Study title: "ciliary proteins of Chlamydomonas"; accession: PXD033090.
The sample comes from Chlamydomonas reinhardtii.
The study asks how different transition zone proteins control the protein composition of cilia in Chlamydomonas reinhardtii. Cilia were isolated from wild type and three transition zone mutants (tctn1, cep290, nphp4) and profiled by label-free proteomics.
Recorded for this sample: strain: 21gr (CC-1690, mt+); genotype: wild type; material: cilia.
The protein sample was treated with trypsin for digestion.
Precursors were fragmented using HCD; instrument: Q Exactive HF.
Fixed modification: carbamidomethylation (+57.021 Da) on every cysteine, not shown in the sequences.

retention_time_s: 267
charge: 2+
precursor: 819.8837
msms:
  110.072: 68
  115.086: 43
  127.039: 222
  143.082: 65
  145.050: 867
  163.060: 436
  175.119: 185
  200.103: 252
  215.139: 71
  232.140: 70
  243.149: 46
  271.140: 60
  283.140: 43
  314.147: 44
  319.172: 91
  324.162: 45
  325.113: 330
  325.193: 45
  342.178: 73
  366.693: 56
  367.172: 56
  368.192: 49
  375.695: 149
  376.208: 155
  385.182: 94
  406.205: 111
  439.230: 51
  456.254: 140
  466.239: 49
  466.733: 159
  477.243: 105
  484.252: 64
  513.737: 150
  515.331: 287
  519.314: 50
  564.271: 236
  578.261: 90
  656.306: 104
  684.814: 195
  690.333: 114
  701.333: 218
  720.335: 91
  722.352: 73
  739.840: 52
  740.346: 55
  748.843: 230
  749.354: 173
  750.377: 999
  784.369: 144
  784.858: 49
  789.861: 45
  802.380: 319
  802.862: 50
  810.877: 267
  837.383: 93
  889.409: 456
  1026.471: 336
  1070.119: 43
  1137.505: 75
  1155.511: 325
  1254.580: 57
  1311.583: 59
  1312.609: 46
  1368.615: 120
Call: AAGAGGVEHSTHSASSGR - 99%
Theoretical neutral mass: 1637.7506 Da | Error: +1.4 ppm | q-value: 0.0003 | Protein match: Fibrocystin-L (CHLRE_07g340450v5, A0A2K3DKH4) | Protein positions: 4669-4686 | Species: Chlamydomonas reinhardtii | Neutral mass: 1637.753 Da
Peak labels: 110.07 (Imm-H) | 115.09 (a2) | 143.08 (b2) | 175.12 (y1) | 200.10 (b3) | 232.14 (y2) | 271.14 (b4) | 319.17 (y3) | 367.17 (b6-H2O) | 385.18 (b6) | 406.21 (y4) | 456.25 (a7) | 466.24 (b7-H2O) | 477.24 (y5) | 484.25 (b7) | 513.74 (y10 2+) | 564.27 (y6) | 578.26 (y11 2+) | 656.31 (y13 2+) | 684.81 (y14 2+) | 701.33 (y7) | 720.34 (y15 2+) | 739.84 (y16-H2O 2+) | 740.35 (y16-H2O 2+ isotope) | 748.84 (y16 2+) | 784.37 (y17 2+) | 802.38 (y8) | 810.88 (precursor-H2O 2+) | 837.38 (b10) | 889.41 (y9) | 1026.47 (y10) | 1137.51 (y11-H2O) | 1155.51 (y11) | 1254.58 (y12) | 1311.58 (y13) | 1368.62 (y14)